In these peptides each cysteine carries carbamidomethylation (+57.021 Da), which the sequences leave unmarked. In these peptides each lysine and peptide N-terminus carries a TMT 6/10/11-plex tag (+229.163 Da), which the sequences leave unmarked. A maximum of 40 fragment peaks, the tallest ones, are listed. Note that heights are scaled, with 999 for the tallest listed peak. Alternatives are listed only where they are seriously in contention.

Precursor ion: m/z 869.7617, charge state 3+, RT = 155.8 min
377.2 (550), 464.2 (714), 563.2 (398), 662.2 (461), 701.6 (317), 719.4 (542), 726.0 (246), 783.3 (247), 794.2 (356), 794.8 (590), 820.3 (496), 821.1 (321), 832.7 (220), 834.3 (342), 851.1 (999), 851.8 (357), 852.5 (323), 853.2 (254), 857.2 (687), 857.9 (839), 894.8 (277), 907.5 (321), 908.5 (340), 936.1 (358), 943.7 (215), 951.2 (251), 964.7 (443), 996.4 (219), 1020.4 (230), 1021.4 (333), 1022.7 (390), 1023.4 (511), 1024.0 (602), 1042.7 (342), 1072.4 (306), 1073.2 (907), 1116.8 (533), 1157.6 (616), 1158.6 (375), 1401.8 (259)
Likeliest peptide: WGN(deam)GPSNVDPFWLSTGVVSSDR
Chance of being right: 0.65
Could also be: WGNGPSN(deam)VDPFWLSTGVVSSDR (0.25)
Precursor neutral mass: 2606.263 Da
Assigned peaks (best match):
377.2 y3+
464.2 y4+
563.2 y5+
662.2 y6+
701.6 b11++
719.4 y7+
726.0 y13++
783.3 y14++
794.8 b12++
820.3 y8+
821.1 y8+ M+1
832.7 y15++
851.1 b13++
894.8 b14++
907.5 y9+
936.1 b15-H2O++
943.7 b7+
964.7 b16-H2O++
1020.4 y10+
1023.4 b17++
1042.7 b8+
1072.4 b18++
1157.6 b9+
1158.6 b9+ M+1
1401.8 b11+

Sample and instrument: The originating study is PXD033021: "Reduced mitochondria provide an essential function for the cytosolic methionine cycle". Origin (species): Paratrimastix pyriformis. Recorded for this sample: material: cells; tmt channels: differential centrifugation subcellular fractions (LOPIT). Proteolysis: trypsin. Instrument used: Orbitrap Fusion. Fragmentation used: CID. MS2 resolution: low (0.5 m/z tolerance).